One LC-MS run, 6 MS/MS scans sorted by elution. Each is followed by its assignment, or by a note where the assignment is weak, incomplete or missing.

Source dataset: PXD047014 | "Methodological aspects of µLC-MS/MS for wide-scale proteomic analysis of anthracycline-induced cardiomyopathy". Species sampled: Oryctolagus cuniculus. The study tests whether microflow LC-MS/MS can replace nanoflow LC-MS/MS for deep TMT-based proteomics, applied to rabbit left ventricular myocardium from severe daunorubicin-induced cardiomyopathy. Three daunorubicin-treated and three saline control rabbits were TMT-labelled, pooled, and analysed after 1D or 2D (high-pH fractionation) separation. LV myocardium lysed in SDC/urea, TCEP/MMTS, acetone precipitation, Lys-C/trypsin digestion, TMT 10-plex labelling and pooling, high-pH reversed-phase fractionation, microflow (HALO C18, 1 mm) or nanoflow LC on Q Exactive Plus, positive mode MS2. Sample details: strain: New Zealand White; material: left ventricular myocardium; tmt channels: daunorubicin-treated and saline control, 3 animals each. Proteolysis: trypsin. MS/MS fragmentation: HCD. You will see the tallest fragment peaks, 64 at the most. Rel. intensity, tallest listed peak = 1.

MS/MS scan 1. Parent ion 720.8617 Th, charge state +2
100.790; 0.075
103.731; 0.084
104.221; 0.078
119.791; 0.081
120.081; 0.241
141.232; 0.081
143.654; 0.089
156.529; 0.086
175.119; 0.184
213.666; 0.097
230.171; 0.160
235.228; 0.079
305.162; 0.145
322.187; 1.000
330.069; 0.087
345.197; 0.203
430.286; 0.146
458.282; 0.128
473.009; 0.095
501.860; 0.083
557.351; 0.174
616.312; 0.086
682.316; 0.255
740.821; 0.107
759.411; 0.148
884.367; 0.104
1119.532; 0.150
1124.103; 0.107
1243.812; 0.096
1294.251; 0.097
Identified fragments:
120.08	imm(F)
175.12	y1
230.17	whole tag
305.16	y2-NH3
322.19	y2
345.20	b1
430.29	a2
458.28	b2
557.35	b3
682.32	y6
759.41	b5
884.37	y8
1119.53	b9
Peptide call: (+229.16)-DIVSDTSGDFR - 0.99

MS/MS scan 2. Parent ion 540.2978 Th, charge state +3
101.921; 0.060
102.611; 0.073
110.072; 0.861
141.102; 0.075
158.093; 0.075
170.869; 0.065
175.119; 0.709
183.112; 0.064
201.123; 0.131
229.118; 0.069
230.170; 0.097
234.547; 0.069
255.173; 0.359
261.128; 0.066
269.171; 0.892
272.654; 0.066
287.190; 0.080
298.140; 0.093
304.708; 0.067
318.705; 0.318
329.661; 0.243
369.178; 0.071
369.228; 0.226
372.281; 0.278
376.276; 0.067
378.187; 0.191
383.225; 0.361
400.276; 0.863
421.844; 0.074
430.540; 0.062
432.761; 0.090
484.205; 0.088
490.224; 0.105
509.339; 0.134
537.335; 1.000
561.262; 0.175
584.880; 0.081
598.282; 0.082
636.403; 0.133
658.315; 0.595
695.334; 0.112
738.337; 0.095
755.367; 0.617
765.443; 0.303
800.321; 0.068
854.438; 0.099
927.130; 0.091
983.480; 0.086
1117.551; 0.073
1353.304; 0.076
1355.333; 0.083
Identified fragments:
110.07	imm(H)
158.09	y1-NH3
175.12	y1
201.12	int(VE-CO)
229.12	int(VE)
230.17	whole tag
269.17	b3++
287.19	b1
298.14	int(PAE)
318.71	b4++
329.66	y6++
369.18	y7-H2O++
372.28	a2
378.19	y7++
383.23	b5++
400.28	b2
432.76	b6++
484.21	int(PAEAD)
490.22	y4
509.34	a3
537.34	b3
561.26	y5
636.40	b4
658.32	y6
738.34	y7-NH3
755.37	y7
765.44	b5
854.44	y8
983.48	y9
Peptide call: (+229.16)-GIHVEVPPAEADR - 0.99

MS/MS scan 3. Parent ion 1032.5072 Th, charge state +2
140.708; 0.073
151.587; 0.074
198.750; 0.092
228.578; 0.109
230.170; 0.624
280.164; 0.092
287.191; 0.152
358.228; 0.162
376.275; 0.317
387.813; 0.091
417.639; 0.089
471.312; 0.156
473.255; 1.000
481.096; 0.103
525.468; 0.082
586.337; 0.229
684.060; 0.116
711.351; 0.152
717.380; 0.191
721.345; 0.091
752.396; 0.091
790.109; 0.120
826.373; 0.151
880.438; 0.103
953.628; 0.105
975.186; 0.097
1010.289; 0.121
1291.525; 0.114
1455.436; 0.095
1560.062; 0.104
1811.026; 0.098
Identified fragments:
230.17	whole tag
287.19	b1
358.23	b2
376.28	y1
473.26	b3
586.34	b4
711.35	y3
717.38	b5
826.37	y4
880.44	b6
Peptide call: (+229.16)-GADIMYTGTVDC(+45.99)WK(+229.16) - 0.99

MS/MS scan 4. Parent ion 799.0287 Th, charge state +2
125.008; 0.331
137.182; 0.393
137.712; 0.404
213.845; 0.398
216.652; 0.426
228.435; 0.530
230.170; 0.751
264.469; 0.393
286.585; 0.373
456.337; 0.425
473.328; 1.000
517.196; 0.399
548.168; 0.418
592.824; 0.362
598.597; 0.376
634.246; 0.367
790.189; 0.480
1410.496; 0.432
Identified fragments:
230.17	whole tag
456.34	b2
473.33	y2
Peptide call: (+229.16)-LLLQQVSLPK(+229.16) - 0.60

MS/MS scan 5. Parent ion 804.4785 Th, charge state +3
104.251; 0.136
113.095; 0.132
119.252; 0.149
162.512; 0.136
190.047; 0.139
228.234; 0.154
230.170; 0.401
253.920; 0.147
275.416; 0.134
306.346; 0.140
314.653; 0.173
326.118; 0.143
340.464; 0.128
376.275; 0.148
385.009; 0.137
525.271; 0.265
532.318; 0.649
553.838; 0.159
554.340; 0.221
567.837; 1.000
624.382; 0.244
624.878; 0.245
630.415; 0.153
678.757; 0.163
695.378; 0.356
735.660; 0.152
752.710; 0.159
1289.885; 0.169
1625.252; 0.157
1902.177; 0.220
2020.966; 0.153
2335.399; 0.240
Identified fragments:
230.17	whole tag
376.28	y1
525.27	y2
532.32	b6++
567.84	b7++
624.38	b8++
624.88	b8++ iso1
695.38	y4
Peptide call: (+229.16)-SK(+229.16)FGANAILGVSLAVC(+45.99)K(+229.16) - 0.90

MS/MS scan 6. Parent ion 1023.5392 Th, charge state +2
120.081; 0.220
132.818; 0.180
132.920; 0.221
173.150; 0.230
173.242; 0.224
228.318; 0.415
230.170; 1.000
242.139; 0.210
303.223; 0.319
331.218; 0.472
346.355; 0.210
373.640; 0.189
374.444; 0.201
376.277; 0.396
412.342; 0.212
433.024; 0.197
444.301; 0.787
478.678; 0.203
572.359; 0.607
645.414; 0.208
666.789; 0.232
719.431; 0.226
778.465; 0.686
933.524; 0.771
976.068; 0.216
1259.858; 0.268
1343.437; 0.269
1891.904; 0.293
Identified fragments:
120.08	imm(F)
230.17	whole tag
303.22	a1
331.22	b1
376.28	y1
444.30	b2
572.36	b3
719.43	b4
778.47	y5
933.52	b6
Peptide call: (+229.16)-TIQFVDWC(+45.99)PTGFK(+229.16) - 0.99